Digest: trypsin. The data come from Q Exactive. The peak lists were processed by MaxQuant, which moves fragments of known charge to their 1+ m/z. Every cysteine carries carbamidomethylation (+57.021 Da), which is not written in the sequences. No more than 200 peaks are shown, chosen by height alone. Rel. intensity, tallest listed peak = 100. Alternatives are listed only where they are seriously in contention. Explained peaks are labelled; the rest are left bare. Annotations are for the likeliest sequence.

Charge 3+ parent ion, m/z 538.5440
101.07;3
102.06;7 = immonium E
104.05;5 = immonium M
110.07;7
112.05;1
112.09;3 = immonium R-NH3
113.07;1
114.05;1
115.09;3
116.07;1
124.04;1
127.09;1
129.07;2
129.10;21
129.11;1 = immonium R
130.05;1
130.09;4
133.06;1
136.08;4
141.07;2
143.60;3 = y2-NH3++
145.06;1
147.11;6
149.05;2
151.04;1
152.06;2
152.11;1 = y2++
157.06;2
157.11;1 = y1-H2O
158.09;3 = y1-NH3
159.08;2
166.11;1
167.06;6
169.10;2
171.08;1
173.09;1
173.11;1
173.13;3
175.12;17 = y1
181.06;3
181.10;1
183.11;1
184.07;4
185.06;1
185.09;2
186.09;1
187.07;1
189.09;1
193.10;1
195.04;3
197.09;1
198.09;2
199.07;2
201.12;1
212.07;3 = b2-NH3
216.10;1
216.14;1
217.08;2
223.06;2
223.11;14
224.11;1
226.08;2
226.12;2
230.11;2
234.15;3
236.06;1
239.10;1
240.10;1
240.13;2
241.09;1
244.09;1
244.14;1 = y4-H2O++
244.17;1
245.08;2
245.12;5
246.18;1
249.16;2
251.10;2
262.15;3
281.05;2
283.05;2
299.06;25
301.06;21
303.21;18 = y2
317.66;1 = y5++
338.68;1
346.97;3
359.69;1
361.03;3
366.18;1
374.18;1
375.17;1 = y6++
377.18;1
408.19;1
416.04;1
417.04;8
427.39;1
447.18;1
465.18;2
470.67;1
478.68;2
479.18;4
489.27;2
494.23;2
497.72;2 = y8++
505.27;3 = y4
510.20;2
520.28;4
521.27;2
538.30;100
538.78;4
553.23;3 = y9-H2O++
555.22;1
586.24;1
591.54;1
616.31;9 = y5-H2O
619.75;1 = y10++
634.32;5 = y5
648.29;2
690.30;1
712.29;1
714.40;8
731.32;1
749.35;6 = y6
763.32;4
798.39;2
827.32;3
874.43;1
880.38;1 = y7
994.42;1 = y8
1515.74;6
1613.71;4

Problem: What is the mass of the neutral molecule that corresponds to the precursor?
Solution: Neutral mass = 3 × (m/z − 1.00728) = 1612.610 Da.

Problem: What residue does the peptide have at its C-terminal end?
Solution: Arginine, R.

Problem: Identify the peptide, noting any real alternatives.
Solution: NNM(+15.99)DENMDESDKR 0.99

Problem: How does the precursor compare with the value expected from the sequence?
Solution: The m/z should be 538.5437 in theory, so the error is +0.5 ppm.

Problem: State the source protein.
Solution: Nucleosome-remodeling factor subunit BPTF (BPTF, Q12830), residues 1066 to 1078.